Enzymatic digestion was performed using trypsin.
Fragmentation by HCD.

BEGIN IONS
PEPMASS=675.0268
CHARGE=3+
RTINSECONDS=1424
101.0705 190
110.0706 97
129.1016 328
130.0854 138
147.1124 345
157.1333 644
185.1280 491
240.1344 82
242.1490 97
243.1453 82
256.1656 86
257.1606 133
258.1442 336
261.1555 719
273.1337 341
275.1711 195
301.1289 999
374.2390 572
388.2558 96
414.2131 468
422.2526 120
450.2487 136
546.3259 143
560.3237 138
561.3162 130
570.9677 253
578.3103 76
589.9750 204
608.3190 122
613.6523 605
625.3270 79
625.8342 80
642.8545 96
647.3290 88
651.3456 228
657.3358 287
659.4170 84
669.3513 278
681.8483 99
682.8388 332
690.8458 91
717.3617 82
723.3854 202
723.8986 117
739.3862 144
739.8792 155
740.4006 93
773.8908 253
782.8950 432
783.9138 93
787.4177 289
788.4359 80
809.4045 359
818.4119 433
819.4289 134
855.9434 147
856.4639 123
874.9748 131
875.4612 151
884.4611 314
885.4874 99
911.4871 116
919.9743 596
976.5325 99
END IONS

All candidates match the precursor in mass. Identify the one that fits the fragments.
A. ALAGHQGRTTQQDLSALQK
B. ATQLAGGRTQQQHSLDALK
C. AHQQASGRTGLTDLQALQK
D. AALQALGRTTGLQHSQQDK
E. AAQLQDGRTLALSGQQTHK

Candidate A. Ion matches (b and y): 20 for A, 4 for B, 6 for C, 4 for D and 2 for E.

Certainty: very high
Fragment annotation: 157.1333: a2, 613.6523: y17^3, 919.9743: y17^2, 185.1280: b2, 818.4119: b16^2, 782.8950: b15^2, 809.4045: b16-H2O^2, 147.1124: y1, 258.1442: y2-NH3, 682.8388: b13^2, 129.1016: y1-H2O, 884.4611: y16^2, 787.4177: y14^2, 669.3513: precursor-NH3^3, 773.8908: b15-H2O^2, 651.3456: y18^3, 589.9750: y16^3, 723.3854: y13^2, 275.1711: y2, 101.0705: imm(Q), 875.4612: b9-NH3, 855.9434: y15^2, 739.3862: b14^2, 546.3259: y5, 130.0854: y1-NH3, 450.2487: b5, 257.1606: y2-H2O, 608.3190: y11-NH3^2, 422.2526: a5, 976.5325: y18^2, 110.0706: imm(H), 242.1490: internal LQ, 388.2558: y3, 256.1656: b3, 659.4170: y6, 625.8342: b12^2 M+1, 625.3270: b12^2, 578.3103: b6